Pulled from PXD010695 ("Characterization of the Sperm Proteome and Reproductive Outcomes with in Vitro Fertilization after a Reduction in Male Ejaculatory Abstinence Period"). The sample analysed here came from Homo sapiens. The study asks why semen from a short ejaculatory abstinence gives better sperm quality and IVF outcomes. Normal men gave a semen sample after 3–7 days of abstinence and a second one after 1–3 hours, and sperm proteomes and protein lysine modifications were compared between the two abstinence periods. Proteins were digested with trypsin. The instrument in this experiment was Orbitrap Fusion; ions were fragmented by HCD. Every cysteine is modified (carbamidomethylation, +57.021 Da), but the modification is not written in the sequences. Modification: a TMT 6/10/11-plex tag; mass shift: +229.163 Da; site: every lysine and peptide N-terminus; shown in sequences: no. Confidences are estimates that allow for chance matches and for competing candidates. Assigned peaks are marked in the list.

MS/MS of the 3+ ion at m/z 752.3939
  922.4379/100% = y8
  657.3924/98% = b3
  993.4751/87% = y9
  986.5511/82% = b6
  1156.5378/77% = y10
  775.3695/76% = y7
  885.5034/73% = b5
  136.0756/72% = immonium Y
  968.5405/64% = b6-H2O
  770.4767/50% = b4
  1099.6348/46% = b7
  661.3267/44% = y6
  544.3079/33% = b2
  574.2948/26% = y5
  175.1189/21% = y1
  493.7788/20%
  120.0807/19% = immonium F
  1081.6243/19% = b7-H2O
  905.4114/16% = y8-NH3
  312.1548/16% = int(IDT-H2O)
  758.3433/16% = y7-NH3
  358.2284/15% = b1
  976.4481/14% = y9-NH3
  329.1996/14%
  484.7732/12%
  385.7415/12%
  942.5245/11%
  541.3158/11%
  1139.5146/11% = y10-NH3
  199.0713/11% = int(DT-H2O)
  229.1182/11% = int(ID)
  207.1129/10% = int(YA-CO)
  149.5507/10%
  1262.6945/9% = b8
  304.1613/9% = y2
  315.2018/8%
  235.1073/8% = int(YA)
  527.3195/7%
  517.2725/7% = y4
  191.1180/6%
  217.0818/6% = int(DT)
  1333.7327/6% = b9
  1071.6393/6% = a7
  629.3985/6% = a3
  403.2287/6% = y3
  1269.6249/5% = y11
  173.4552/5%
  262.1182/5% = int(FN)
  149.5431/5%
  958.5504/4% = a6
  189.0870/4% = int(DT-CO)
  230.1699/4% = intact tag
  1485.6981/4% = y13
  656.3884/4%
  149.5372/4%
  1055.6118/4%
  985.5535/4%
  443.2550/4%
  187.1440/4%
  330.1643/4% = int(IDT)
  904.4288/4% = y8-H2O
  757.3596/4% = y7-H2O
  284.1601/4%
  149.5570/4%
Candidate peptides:
1) QWLIDTLYAFNSGNVER	confident
Mods: only the fixed ones
Calculated monoisotopic mass: 2254.1585 Da
Share of listed intensity explained: 89%
Bonds covered: 16 of 16
Order not shown by the fragments: none